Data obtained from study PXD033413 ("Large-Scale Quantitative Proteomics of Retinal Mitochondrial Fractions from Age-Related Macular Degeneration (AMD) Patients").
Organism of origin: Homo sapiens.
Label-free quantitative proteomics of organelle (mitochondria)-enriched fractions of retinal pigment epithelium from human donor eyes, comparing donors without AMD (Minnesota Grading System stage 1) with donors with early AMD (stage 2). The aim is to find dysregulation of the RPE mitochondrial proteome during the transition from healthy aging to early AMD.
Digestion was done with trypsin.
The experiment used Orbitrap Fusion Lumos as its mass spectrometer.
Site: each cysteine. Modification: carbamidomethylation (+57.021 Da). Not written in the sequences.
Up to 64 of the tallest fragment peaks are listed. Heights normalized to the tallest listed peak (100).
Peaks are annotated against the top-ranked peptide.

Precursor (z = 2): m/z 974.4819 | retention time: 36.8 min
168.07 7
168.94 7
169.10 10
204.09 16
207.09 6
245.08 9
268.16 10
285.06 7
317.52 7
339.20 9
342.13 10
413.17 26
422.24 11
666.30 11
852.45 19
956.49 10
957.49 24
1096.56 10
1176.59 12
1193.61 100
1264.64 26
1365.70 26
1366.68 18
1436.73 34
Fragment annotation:
- y11, 1193.61
- y14, 1436.73
- b4, 413.17
- y13, 1365.70
- y12, 1264.64
- y17++, 852.45
- y11-NH3, 1176.59
- b7-H2O, 666.30
- y10, 1096.56
- internal-PA, 169.10
- b3, 342.13
- internal-PAV, 268.16
- b2, 245.08
Top hit: DEPAVATAPPGRPQEMGPK
Estimated confidence: 90%
Monoisotopic mass: 1946.9520 Da | Error: -1.4 ppm | Protein: Isoform 4 of Cyclic nucleotide-gated channel beta-1 (CNGB1, Q14028-4) | Protein's organism: Homo sapiens